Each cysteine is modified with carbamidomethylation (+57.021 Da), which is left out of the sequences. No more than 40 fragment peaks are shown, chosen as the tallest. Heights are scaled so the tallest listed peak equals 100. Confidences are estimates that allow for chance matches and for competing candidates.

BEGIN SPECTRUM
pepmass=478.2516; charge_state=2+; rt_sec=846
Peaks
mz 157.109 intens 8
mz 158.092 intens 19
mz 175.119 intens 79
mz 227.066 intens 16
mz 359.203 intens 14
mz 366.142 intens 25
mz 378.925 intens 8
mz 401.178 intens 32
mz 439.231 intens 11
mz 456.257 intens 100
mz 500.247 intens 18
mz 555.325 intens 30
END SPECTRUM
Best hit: EDRVPPSR
Confidence in the match: secure
Not ruled out: none close
Mods: none; Molecular formula: C39H66N14O14; Theoretical neutral mass: 954.4883 Da; Precursor error: +0.4 ppm; Share of listed intensity explained: 91%; Bond coverage: 4 of 7; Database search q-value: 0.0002; Protein: Fibronectin (FN1, Q28377); Position in protein: 1494-1501; Organism: Equus caballus
Labelled peaks:
ion	m/z
y1	175.119
y3	359.203
y4	456.257
y5	555.325
b3	401.178
b4	500.247
y1-H2O	157.109
y1-NH3	158.092
y4-NH3	439.231
b2-H2O	227.066

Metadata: Sample: Equus caballus. The sample: material: synovial fluid; health: osteochondrosis; extract: ProteoMiner low-abundance protein enrichment, on-bead tryptic digest. Enzyme used for proteolysis: trypsin. Note that the instrument was Q Exactive.